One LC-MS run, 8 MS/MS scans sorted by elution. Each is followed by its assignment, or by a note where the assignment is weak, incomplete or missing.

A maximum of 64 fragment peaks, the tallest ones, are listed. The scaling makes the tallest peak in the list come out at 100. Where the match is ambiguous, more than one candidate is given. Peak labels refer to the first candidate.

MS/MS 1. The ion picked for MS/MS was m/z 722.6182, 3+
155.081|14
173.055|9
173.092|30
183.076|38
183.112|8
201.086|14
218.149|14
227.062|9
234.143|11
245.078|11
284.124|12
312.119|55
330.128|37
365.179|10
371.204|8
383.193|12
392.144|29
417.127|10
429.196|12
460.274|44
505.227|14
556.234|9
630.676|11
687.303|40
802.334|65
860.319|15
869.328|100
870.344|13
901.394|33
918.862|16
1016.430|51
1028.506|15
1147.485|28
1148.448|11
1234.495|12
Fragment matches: 173.06 (int GD) | 173.09 (a(2)) | 183.08 (b(2)-H2O) | 201.09 (b(2)) | 234.14 (y(2)) | 245.08 (int DE) | 312.12 (b(3)-H2O) | 330.13 (b(3)) | 371.20 (y(3)) | 417.13 (int GDED) | 429.20 (b(4)) | 687.30 (y(6)) | 802.33 (y(7)) | 860.32 (y(16)-H2O++) | 869.33 (y(16)++) | 901.39 (y(8)) | 918.86 (y(17)++) | 1016.43 (y(9)) | 1147.49 (y(10)) | 1234.50 (y(11))
Candidate sequences:
- EAEVGDEDSSMDVDSNN(deam)HSK (confidence 0.55)
- EAEVGDEDSSMDVDSN(deam)NHSK (confidence 0.45)
Protein's organism: Nezara viridula

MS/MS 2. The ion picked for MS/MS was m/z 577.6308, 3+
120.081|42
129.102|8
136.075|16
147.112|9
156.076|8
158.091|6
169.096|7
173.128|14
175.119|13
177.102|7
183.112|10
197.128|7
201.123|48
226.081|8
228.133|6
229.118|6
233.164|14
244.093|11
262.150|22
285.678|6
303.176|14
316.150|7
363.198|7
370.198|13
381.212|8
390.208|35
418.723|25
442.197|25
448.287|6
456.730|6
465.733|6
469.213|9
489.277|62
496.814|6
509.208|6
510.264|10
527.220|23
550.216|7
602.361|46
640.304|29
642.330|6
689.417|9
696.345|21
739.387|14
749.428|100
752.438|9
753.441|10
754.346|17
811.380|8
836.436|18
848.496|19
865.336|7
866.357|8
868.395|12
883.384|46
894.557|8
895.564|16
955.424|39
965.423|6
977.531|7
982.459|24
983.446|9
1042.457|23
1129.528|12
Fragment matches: 120.08 (immonium F) | 158.09 (y(1)-NH3) | 175.12 (y(1)) | 201.12 (int EV-CO) | 226.08 (int NE-H2O) | 228.13 (int NL) | 229.12 (int EV) | 244.09 (int NE) | 303.18 (y(3)) | 390.21 (y(4)) | 442.20 (b(8)++) | 489.28 (y(5)) | 509.21 (b(5)-H2O) | 527.22 (b(5)) | 602.36 (y(6)) | 640.30 (b(6)) | 749.43 (y(7)) | 754.35 (b(7)) | 848.50 (y(8)) | 866.36 (b(8)-NH3) | 883.38 (b(8)) | 965.42 (b(9)-NH3) | 977.53 (y(9)) | 982.46 (b(9)) | 1129.53 (b(10))
Candidate sequences:
- HSTSNLNEVFIVSGAR (confidence 0.99)
Molecular formula: C74H119N23O25
Protein's organism: Nezara viridula

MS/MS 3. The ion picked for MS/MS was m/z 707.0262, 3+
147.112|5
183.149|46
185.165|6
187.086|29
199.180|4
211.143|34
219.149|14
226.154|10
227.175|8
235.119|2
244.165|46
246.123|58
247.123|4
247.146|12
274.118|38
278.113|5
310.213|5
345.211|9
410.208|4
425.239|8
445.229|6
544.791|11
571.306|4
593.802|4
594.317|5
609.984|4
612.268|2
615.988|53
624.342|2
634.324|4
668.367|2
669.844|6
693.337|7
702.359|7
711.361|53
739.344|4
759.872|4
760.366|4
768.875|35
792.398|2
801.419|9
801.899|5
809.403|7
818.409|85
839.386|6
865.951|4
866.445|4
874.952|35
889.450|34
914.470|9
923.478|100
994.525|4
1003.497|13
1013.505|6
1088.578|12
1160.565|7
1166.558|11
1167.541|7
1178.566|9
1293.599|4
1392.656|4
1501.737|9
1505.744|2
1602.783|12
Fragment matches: 147.11 (y(1)) | 183.15 (int PL-CO) | 211.14 (int PL) | 226.15 (y(2)-H2O) | 244.17 (y(2)) | 246.12 (a(2)) | 274.12 (b(2)) | 310.21 (int PLV) | 345.21 (y(3)) | 425.24 (int PLVN(deam)) | 615.99 (y(16)+++) | 634.32 (b(11)++) | 668.37 (int PLVN(deam)SR) | 702.36 (y(12)-H2O++) | 711.36 (y(12)++) | 739.34 (y(6)) | 759.87 (y(13)-H2O++) | 760.37 (y(13)-NH3++) | 768.88 (y(13)++) | 809.40 (y(14)-H2O++) | 818.41 (y(14)++) | 865.95 (y(15)-H2O++) | 866.45 (y(15)-NH3++) | 874.95 (y(15)++) | 914.47 (y(16)-H2O++) | 923.48 (y(16)++) | 1160.57 (y(10)-H2O)
Candidate sequences:
- SWPLVN(deam)SRPTQIC(cam)AYTPK (confidence 0.99)
Molecular formula: C95H147N25O28S
Protein's organism: Nezara viridula

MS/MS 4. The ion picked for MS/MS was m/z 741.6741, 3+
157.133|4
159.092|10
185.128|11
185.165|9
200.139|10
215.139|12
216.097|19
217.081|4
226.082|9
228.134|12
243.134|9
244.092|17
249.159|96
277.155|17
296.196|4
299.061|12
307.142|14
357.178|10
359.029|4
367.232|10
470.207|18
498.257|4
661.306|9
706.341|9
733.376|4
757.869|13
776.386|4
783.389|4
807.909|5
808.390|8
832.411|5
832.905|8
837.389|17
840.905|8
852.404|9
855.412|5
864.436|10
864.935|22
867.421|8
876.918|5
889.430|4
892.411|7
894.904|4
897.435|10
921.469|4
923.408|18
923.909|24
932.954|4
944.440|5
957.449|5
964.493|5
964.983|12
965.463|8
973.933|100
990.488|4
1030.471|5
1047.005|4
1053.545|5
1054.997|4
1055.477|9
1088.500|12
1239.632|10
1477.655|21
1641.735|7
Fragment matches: 249.16 (a(2)) | 277.16 (b(2)) | 307.14 (y(2)) | 470.21 (y(3)) | 706.34 (y(11)++) | 837.39 (y(13)++) | 894.90 (y(14)++) | 923.41 (y(15)++) | 923.91 (y(15)++ 13C) | 973.93 (y(16)++) | 1030.47 (y(17)++)
Candidate sequences:
- YITGDFDSIRPEIMDYC(cam)K (confidence 0.90)
Molecular formula: C98H147N23O32S2
Protein's organism: Nezara viridula

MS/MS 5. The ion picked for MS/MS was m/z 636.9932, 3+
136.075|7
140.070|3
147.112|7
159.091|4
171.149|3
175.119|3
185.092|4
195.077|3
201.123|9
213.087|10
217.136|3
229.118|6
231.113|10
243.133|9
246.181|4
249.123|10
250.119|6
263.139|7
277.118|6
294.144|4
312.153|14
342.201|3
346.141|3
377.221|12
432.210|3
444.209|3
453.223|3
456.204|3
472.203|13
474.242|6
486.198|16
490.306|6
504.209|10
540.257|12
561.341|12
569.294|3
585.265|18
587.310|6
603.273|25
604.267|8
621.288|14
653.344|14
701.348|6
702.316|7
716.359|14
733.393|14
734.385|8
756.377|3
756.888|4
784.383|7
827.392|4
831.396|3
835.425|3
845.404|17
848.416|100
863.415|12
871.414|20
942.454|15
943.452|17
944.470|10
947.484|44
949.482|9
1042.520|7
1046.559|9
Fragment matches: 147.11 (y(1)) | 201.12 (int TV) | 229.12 (int EV) | 243.13 (int IE) | 246.18 (y(2)) | 249.12 (a(2)) | 277.12 (b(2)) | 342.20 (int VIE) | 346.14 (b(3)-H2O) | 377.22 (y(3)) | 474.24 (y(9)++) | 490.31 (y(4)) | 504.21 (b(5)-H2O) | 561.34 (y(5)) | 603.27 (b(6)-H2O) | 621.29 (b(6)) | 716.36 (b(7)-H2O) | 733.39 (y(7)) | 831.40 (y(8)-NH3) | 835.43 (a(8)) | 845.40 (b(8)-H2O) | 848.42 (y(8)) | 863.42 (b(8)) | 944.47 (b(9)-H2O) | 947.48 (y(9)) | 1046.56 (y(10))
Candidate sequences:
- EFSGTVIEVVN(deam)GDALMVK (confidence 0.99)
Molecular formula: C84H137N19O29S
Protein's organism: Nezara viridula

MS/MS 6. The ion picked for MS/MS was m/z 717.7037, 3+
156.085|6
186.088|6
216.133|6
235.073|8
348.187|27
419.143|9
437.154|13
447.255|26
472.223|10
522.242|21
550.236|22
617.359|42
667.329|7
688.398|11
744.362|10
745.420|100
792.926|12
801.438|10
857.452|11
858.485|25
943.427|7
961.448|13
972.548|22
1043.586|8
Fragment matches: 186.09 (int AN) | 216.13 (y(2)-H2O) | 348.19 (y(3)) | 419.14 (b(4)-H2O) | 437.15 (b(4)) | 447.26 (y(4)) | 522.24 (a(5)) | 550.24 (b(5)) | 617.36 (y(6)) | 688.40 (y(7)) | 745.42 (y(8)) | 792.93 (y(17)-NH3++) | 801.44 (y(17)++) | 943.43 (b(10)-H2O) | 961.45 (b(10)) | 972.55 (y(10)) | 1043.59 (y(11))
Candidate sequences:
- M(ox)ASMIPGLGSFANLGAGIVNSK (confidence 0.65)
- MASM(ox)IPGLGSFANLGAGIVNSK (confidence 0.25)
Protein's organism: Nezara viridula

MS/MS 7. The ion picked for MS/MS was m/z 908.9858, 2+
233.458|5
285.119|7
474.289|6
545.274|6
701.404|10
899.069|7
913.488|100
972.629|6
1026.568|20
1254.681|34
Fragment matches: 474.29 (y(3)) | 545.27 (b(6)-H2O) | 701.40 (y(5)) | 913.49 (y(7)) | 1026.57 (y(8)) | 1254.68 (y(10))
Candidate sequences:
- SAFSGIDLLPN(deam)NILWR (confidence 0.80)
- SAFSGIDLLPNN(deam)ILWR (confidence 0.10)
Protein's organism: Nezara viridula

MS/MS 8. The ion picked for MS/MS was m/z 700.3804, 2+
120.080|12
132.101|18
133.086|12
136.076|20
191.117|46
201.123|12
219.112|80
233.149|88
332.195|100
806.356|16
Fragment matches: 120.08 (immonium F) | 132.10 (y(1)) | 136.08 (immonium Y) | 191.12 (a(2)) | 201.12 (int VT) | 219.11 (b(2)) | 233.15 (y(2)) | 332.20 (b(3))
Candidate sequences:
- AFLLPDFTYVTL (confidence 0.75)

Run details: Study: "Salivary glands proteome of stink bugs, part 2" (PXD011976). The sample is from Nezara viridula. Salivary gland proteomes of two phytophagous stink bugs, the invasive brown marmorated stink bug and the native southern green stink bug, were characterised by LC-MS/MS to compare salivary protein functions relevant to plant-insect interactions. This part of the dataset holds the southern green stink bug sample. Recorded for this sample: material: salivary glands; sex and stage: mature female; extract: soluble protein extract, trypsin digest. Enzyme: trypsin. Instrument for these spectra: Q Exactive Plus.